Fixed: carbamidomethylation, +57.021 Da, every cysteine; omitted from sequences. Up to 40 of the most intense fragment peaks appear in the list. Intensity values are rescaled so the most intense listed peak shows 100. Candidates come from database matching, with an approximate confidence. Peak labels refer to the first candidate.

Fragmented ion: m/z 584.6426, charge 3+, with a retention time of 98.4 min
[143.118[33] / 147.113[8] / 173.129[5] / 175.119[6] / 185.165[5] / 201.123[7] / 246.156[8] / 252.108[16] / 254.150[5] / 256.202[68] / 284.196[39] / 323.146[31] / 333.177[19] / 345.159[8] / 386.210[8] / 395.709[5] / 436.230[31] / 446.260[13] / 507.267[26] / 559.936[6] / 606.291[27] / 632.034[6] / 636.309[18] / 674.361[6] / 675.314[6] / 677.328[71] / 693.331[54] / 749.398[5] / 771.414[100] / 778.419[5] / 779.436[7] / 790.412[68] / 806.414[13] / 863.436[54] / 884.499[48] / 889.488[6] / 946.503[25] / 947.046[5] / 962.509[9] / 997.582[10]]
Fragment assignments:
y1+: 147.113
b2+: 252.108
int. VIA: 284.196
b3+: 323.146
y3+: 333.177
int. IAC: 345.159
y7++: 395.709
b4+: 436.230
y4+: 446.260
b5+: 507.267
y5+: 606.291
b6+: 636.309
b7-H2O+: 675.314
y6+: 677.328
b7+: 693.331
a8+: 778.419
y7+: 790.412
b8+: 806.414
b9+: 863.436
y8+: 889.488
y9+: 946.503
b10+: 962.509
Matches: {"[+43.0058]-AHALAEGLGVIACIGEK": "firm"}
Mods: carbamylation on the N-terminus
Elemental formula: C75H126N22O24S
Monoisotopic mass: 1750.9036 Da
Precursor error: +1.3 ppm
Intensity explained: 62%
Bond coverage: 14 of 16
Protein's organism: Homo sapiens

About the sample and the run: Sampled organism(s): Homo sapiens. Experimental condition: strain: NB4; material: cells; medium: RPMI-1640; method: label-free nanoLC-MS/MS, Q Exactive, Top10 HCD. Fragmented by HCD.